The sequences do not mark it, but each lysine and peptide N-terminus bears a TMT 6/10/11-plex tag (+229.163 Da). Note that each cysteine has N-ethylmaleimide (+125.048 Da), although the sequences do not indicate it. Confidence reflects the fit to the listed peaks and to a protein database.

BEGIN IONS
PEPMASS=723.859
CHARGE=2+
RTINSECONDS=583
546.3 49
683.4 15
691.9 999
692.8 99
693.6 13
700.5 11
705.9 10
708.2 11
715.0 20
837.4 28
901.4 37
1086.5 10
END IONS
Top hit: MGQPGPGSM[+15.9949]PSR
Confidence in the match: 90%
Modifications: oxidation on M9 | Elemental formula: C56[13C]4H100N17[15N]O19S2 | Theoretical neutral mass: 1445.6958 Da | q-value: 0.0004 | Protein match: Ataxin-2 (Atxn2, O70305) | Location: 485-496 | Species: Mus musculus | Order not fixed by the main ion series: M1-Q3, P4-G5, P6-R12
Fragment ions: b3 = 546.3, b5-NH3 = 683.4, b5 = 700.5, parent-H2O++ = 715.0, b7-NH3 = 837.4, y9 = 901.4

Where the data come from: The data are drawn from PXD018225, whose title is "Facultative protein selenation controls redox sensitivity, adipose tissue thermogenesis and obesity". Taxonomy: Mus musculus. Proteins were subjected to digestion with trypsin. The instrument in this experiment was LTQ Orbitrap Velos; ions were fragmented by CID. Fragments were measured at unit resolution, so match them within 0.5 m/z.